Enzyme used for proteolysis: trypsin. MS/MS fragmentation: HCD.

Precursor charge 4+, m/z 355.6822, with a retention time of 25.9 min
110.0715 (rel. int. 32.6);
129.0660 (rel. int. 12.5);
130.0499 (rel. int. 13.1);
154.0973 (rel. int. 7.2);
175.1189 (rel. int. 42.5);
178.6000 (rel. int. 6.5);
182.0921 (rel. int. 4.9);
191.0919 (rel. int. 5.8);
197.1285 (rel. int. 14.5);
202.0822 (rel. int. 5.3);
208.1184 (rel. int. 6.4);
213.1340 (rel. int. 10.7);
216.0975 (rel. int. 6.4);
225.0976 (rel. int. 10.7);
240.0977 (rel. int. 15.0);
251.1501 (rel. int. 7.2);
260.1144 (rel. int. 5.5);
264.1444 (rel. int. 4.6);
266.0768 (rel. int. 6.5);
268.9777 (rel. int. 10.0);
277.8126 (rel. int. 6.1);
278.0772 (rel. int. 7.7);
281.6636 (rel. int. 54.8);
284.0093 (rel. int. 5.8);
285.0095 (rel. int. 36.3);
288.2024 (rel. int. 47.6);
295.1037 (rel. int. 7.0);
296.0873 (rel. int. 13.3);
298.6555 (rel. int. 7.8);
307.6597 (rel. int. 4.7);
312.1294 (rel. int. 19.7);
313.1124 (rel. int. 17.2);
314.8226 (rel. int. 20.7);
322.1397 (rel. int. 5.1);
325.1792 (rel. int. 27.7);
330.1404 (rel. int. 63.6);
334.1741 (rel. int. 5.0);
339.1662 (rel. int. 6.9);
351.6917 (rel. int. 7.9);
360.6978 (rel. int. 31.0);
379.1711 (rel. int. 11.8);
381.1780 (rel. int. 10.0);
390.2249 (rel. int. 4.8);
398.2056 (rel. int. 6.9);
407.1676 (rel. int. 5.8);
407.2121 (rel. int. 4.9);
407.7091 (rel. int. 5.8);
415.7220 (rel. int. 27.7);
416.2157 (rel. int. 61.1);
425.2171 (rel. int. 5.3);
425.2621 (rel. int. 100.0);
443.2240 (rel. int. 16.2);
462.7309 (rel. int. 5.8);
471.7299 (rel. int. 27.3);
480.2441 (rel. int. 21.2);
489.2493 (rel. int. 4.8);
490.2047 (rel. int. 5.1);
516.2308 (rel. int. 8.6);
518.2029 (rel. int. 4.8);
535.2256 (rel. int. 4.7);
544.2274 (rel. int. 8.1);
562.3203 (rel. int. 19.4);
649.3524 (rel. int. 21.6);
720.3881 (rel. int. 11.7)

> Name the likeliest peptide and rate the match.
- NSQIEQASHHLR	99%

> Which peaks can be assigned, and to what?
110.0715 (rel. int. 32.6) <Imm-H>;
129.0660 (rel. int. 12.5) <?>;
130.0499 (rel. int. 13.1) <?>;
154.0973 (rel. int. 7.2) <?>;
175.1189 (rel. int. 42.5) <y1>;
178.6000 (rel. int. 6.5) <?>;
182.0921 (rel. int. 4.9) <?>;
191.0919 (rel. int. 5.8) <?>;
197.1285 (rel. int. 14.5) <?>;
202.0822 (rel. int. 5.3) <b2>;
208.1184 (rel. int. 6.4) <?>;
213.1340 (rel. int. 10.7) <y3²⁺>;
216.0975 (rel. int. 6.4) <int. SQ>;
225.0976 (rel. int. 10.7) <int. SH>;
240.0977 (rel. int. 15.0) <?>;
251.1501 (rel. int. 7.2) <int. HL>;
260.1144 (rel. int. 5.5) <?>;
264.1444 (rel. int. 4.6) <?>;
266.0768 (rel. int. 6.5) <?>;
268.9777 (rel. int. 10.0) <?>;
277.8126 (rel. int. 6.1) <?>;
278.0772 (rel. int. 7.7) <?>;
281.6636 (rel. int. 54.8) <y4²⁺>;
284.0093 (rel. int. 5.8) <?>;
285.0095 (rel. int. 36.3) <?>;
288.2024 (rel. int. 47.6) <y2>;
295.1037 (rel. int. 7.0) <?>;
296.0873 (rel. int. 13.3) <?>;
298.6555 (rel. int. 7.8) <?>;
307.6597 (rel. int. 4.7) <?>;
312.1294 (rel. int. 19.7) <b3-H2O>;
313.1124 (rel. int. 17.2) <b3-NH3>;
314.8226 (rel. int. 20.7) <?>;
322.1397 (rel. int. 5.1) <?>;
325.1792 (rel. int. 27.7) <y5²⁺>;
330.1404 (rel. int. 63.6) <b3>;
334.1741 (rel. int. 5.0) <?>;
339.1662 (rel. int. 6.9) <?>;
351.6917 (rel. int. 7.9) <y6-H2O²⁺>;
360.6978 (rel. int. 31.0) <y6²⁺>;
379.1711 (rel. int. 11.8) <?>;
381.1780 (rel. int. 10.0) <?>;
390.2249 (rel. int. 4.8) <?>;
398.2056 (rel. int. 6.9) <?>;
407.1676 (rel. int. 5.8) <?>;
407.2121 (rel. int. 4.9) <?>;
407.7091 (rel. int. 5.8) <?>;
415.7220 (rel. int. 27.7) <y7-H2O²⁺>;
416.2157 (rel. int. 61.1) <y7-NH3²⁺>;
425.2171 (rel. int. 5.3) <b4-H2O>;
425.2621 (rel. int. 100.0) <y3>;
443.2240 (rel. int. 16.2) <b4>;
462.7309 (rel. int. 5.8) <?>;
471.7299 (rel. int. 27.3) <?>;
480.2441 (rel. int. 21.2) <y8-H2O²⁺>;
489.2493 (rel. int. 4.8) <y8²⁺>;
490.2047 (rel. int. 5.1) <?>;
516.2308 (rel. int. 8.6) <?>;
518.2029 (rel. int. 4.8) <?>;
535.2256 (rel. int. 4.7) <?>;
544.2274 (rel. int. 8.1) <?>;
562.3203 (rel. int. 19.4) <y4>;
649.3524 (rel. int. 21.6) <y5>;
720.3881 (rel. int. 11.7) <y6>